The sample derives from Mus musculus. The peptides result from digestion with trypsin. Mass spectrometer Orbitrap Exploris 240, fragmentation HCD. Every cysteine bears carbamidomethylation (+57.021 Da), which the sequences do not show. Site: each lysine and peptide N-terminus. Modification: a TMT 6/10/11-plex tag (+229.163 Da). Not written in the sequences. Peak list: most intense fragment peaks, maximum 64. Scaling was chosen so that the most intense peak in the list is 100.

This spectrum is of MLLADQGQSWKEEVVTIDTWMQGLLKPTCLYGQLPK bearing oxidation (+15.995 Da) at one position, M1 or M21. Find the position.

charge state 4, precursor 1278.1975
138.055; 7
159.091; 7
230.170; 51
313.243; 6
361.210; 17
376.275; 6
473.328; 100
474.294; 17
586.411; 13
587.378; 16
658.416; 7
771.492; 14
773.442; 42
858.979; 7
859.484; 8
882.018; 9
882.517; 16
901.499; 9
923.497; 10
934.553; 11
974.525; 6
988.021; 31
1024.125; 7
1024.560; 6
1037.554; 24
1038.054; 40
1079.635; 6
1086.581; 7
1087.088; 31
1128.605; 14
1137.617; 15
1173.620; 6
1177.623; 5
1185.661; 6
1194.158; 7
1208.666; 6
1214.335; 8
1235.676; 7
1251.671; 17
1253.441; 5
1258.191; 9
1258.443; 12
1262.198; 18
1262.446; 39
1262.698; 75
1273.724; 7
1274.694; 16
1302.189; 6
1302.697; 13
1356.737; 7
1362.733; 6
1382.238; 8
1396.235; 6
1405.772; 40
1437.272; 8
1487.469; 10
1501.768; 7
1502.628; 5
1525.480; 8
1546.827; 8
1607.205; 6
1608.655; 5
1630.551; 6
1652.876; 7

The modification is located at M21, i.e. MLLADQGQSWKEEVVTIDTWM[+15.9949]QGLLKPTCLYGQLPK. b5 at 773.442, b13(2+) at 988.021 and b15(2+) at 1087.088 can be explained by M21 but not by M1.

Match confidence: 0.98
What each peak is:
imm. W	159.091
cleaved tag	230.170
b1	361.210
y1	376.275
y2	473.328
b2	474.294
y3	586.411
b3	587.378
b4	658.416
y5	771.492
b5	773.442
b11(2+)	858.979
b11(2+) 13C	859.484
y11(2+)	882.018
y11(2+) 13C	882.517
b6	901.499
b12(2+)	923.497
y6	934.553
b13(2+)	988.021
b14(2+)	1037.554
b14(2+) 13C	1038.054
b8	1086.581
b15(2+)	1087.088
b16-H2O(2+)	1128.605
b16(2+)	1137.617
b9	1173.620
b17(2+)	1194.158
b26(3+)	1235.676
b18(2+)	1251.671
prec-CH4SO(4+)	1262.198
prec-CH4SO(4+) 13C	1262.446
prec-CH4SO(4+) 13C2	1262.698
b19(2+)	1302.189
b19(2+) 13C	1302.697
y10	1405.772